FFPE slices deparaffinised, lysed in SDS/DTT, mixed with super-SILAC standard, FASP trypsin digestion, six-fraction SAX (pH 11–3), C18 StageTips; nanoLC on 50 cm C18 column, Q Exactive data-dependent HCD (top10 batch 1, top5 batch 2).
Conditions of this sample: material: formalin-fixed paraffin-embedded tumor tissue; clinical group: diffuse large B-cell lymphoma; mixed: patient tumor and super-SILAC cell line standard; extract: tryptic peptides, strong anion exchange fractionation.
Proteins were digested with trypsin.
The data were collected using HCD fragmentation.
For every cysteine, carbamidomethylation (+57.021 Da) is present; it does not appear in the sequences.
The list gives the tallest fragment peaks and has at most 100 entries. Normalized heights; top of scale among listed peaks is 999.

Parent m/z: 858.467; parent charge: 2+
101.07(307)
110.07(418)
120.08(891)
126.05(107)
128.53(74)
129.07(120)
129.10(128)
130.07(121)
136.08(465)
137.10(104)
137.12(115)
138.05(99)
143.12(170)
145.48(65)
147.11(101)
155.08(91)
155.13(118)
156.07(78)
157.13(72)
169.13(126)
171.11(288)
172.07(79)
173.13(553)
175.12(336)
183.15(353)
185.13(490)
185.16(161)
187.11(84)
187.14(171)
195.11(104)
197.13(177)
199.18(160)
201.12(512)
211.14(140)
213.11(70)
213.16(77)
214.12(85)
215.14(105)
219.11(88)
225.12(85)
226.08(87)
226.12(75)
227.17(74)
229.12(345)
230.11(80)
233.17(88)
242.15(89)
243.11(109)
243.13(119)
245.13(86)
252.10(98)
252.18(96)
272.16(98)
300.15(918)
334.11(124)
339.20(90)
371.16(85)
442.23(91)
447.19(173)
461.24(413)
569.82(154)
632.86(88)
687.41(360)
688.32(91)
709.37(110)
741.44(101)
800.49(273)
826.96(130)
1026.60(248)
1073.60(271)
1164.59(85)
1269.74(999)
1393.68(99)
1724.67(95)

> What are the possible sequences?
LDAM[+15.9949]PVCLLLLGTQR
Confidence: 0.99
Close rivals: none

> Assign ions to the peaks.
y11 = 1269.74; b3 = 300.15; a2 = 201.12; y4 = 461.24; y6 = 687.41; b2 = 229.12; y1 = 175.12; immonium Q = 101.07; y7 = 800.49; y9 = 1073.60; b4 = 447.19; internal DAM[+15.9949] = 334.11; a3 = 272.16

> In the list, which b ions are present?
b2, b3 and b4.

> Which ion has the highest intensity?
The signal at m/z 1269.74 is annotated y11: the last 11 residues (PVCLLLLGTQR), charge 1+.